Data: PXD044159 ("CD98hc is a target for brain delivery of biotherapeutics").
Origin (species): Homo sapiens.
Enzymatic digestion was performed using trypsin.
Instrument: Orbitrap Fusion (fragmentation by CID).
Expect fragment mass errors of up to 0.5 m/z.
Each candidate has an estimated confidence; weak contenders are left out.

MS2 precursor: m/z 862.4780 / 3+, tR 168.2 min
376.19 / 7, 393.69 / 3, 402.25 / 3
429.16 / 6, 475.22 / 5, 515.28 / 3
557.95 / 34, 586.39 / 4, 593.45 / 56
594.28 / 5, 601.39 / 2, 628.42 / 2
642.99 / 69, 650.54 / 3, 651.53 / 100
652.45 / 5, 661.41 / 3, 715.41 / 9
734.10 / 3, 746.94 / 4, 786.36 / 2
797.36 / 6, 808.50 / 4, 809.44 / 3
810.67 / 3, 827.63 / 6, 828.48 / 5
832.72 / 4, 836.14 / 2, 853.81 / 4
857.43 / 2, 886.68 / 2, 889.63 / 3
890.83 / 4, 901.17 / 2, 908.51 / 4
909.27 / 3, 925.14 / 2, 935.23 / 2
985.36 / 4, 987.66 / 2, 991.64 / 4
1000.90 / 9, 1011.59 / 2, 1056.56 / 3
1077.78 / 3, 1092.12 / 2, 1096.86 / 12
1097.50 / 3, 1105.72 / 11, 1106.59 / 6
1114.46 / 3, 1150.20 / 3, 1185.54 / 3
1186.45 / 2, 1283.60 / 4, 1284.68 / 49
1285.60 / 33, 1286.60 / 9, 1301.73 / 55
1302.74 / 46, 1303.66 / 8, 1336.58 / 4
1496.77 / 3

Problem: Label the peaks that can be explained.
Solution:
376.19 y1
475.22 y2
808.50 y5
1301.73 y10
651.53 y10(2+)
1000.90 y17(2+)
586.39 b3
715.41 b4
786.36 b5
857.43 b6
985.36 b7
1114.46 b8
1185.54 b9
593.45 b9(2+)
1284.68 b10
642.99 b10(2+)
889.63 b15(2+)
1105.72 b19(2+)
1097.50 b8-NH3
1096.86 b19-H2O(2+)
1186.45 b9 M+1
1285.60 b10 M+1
1302.74 y10 M+1

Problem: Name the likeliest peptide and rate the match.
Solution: (tmt)-DQLEAAQEAVPPADIVFSVK(tmt) (prob. 98%)